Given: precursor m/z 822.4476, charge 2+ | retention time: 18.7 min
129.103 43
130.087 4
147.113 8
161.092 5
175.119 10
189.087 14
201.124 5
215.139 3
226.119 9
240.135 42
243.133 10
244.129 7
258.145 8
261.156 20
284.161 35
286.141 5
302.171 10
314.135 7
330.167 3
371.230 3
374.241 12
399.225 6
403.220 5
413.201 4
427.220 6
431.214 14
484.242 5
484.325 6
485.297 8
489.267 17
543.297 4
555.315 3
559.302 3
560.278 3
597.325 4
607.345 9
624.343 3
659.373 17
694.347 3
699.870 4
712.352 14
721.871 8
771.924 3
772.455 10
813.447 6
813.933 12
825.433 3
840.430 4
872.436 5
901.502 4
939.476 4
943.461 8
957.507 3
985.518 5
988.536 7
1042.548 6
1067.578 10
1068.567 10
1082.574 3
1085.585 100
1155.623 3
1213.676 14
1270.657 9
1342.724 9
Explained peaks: [(129.103, "y1-H2O"), (130.087, "y1-NH3"), (147.113, "y1"), (161.092, "a2"), (189.087, "b2"), (201.124, "internal-SI"), (215.139, "internal-IE-CO"), (240.135, "internal-EK-H2O"), (243.133, "internal-IE"), (244.129, "y2-NH3"), (258.145, "internal-EK"), (261.156, "y2"), (284.161, "b3-H2O"), (286.141, "internal-GID"), (302.171, "b3"), (314.135, "internal-PSE"), (330.167, "internal-SIE"), (371.230, "internal-IEK"), (374.241, "y3"), (399.225, "internal-IGID"), (403.220, "a4"), (413.201, "b4-H2O"), (427.220, "internal-PSEI"), (431.214, "b4"), (484.242, "internal-PSEIG"), (489.267, "y4"), (543.297, "y10^2+"), (597.325, "internal-PSEIGI"), (607.345, "y11^2+"), (659.373, "y6"), (771.924, "y14^2+"), (772.455, "y7"), (813.447, "parent-H2O^2+"), (813.933, "parent-NH3^2+"), (872.436, "b8"), (901.502, "y8"), (985.518, "b9"), (988.536, "y9"), (1042.548, "b10"), (1067.578, "y10-H2O"), (1068.567, "y10-NH3"), (1085.585, "y10"), (1155.623, "b11"), (1213.676, "y11"), (1270.657, "b12"), (1342.724, "y12")]
Peptide call: TSIEKPSEIGIDLNK, 99%
Modifications: none | Chemical formula: C71H122N18O26 | Share of listed intensity explained: 85% | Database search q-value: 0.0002 | Protein's organism: Vibrio cholerae | Order taken from the database: none

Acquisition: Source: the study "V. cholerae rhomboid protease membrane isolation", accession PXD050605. The sample was sourced from Vibrio cholerae O1 biovar El Tor str. N16961. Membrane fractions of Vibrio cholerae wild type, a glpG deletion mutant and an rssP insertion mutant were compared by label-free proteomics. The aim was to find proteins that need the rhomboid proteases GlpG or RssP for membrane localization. The sample: strain: N16961; material: membrane fraction; fraction: gel band 10. Protease for the digest: trypsin. Measurements were performed with Orbitrap Fusion Lumos as the instrument.